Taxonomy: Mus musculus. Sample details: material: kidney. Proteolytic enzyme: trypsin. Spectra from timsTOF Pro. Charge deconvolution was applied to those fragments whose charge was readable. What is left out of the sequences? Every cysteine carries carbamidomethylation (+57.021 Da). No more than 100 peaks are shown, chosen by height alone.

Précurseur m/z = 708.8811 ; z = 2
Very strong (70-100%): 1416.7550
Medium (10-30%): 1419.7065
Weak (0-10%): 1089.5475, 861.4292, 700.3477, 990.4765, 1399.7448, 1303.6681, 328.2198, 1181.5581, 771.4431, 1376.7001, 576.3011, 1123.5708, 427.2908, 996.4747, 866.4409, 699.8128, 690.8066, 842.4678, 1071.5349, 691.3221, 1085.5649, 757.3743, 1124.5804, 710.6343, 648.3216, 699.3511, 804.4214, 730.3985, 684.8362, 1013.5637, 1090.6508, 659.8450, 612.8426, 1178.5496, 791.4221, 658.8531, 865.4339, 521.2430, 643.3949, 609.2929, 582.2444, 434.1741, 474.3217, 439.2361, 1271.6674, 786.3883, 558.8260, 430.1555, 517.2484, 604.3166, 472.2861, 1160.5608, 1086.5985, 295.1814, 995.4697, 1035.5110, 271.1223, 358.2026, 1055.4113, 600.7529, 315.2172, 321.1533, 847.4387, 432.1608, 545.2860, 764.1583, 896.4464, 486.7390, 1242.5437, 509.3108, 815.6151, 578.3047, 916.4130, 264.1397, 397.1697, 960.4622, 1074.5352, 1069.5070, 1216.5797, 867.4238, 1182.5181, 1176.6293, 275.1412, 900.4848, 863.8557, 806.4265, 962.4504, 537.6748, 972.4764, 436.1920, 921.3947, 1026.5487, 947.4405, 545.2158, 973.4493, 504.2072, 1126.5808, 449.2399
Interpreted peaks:
328.22: b2
427.29: b3
486.74: y9-H2O++
576.30: y5
691.32: y6
786.39: y7-H2O
804.42: y7
861.43: y8
972.48: y9-H2O
973.45: y9-NH3
990.48: y9
1071.53: y10-H2O
1089.55: y10
1303.67: y11
1416.76: precursor
Likeliest peptide: LK(+86.04)VEGLDKDGEK, probability 40%